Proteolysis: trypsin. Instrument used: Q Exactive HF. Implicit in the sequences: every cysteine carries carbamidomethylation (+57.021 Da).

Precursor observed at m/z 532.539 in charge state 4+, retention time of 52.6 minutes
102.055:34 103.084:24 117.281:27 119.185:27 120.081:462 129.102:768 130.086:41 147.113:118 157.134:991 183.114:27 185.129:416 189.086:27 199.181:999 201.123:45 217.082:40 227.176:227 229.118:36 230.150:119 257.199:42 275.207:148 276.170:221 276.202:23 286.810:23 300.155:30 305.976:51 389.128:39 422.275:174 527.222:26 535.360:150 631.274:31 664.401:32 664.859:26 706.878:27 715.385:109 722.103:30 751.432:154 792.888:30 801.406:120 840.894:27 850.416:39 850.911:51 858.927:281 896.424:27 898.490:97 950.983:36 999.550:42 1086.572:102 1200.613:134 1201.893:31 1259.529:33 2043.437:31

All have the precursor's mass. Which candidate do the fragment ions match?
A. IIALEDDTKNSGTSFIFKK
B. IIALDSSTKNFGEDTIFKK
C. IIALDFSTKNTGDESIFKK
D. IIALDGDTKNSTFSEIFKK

D, IIALDGDTKNSTFSEIFKK. In terms of matched b and y ions, the counts are 9 for A, 9 for B, 9 for C and 16 for D.

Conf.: 99%
Fragment ions:
immonium E 102.055
immonium F 120.081
y1-18 129.102
y1-17 130.086
y1 147.113
IA-28 internal 157.134
IA internal 185.129
ST internal 189.086
a2 199.181
LD-28 internal 201.123
DT internal 217.082
b2 227.176
LD internal 229.118
TK internal 230.150
y2 275.207
FK internal 276.170
ALD internal 300.155
DGDT internal 389.128
y3 422.275
y4 535.360
y5 664.401
y11^2 664.859
y12-17^2 706.878
y12^2 715.385
y6 751.432
y14-17^2 792.888
y14^2 801.406
y15-17^2 850.416
y15-17^2 13C 850.911
y15^2 858.927
y7 898.490
y17^2 950.983
y8 999.550
y9 1086.572
y10 1200.613